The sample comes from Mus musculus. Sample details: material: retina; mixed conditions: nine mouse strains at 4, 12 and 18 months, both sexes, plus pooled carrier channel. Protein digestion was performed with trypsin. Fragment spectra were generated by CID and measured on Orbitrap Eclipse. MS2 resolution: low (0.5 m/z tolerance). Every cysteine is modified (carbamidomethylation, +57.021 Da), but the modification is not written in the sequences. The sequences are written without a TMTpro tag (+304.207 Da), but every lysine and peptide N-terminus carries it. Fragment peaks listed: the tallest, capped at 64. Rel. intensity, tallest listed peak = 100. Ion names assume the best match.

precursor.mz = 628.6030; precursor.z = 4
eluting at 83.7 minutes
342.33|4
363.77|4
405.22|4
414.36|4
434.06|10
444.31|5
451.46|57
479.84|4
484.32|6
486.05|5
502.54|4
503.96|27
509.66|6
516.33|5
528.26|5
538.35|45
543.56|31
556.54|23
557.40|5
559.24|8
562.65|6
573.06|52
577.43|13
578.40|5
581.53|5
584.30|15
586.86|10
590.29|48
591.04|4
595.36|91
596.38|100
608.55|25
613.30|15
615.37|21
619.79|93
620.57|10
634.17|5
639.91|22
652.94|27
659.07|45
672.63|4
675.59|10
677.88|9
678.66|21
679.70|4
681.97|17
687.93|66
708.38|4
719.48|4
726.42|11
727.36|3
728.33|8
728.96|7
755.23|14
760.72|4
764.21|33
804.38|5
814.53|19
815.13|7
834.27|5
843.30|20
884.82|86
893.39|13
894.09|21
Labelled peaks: y3 = 595.36; y6 or b15-H2O 2+ = 884.82; y1 = 451.46; b8 2+ = 573.06; y2 = 538.35; b12 2+ = 764.21; b14 2+ = 843.30; b13 2+ = 814.53; b12-H2O 2+ = 755.23; y3-H2O = 577.43; y4 = 726.42; y11-H2O 2+ = 675.59; b10 2+ = 677.88; y4 isotope = 727.36
Proposed peptide: IQHGFSGIPITATGTMGSK - high
Formula: C99[13C]14H185N25[15N]4O32S | Precursor mass error: +0.7 ppm | Share of listed intensity explained: 37% | Measured neutral mass: 2510.383 Da | Residues the ladder does not order: I1-I8, P9-I10, T11-A12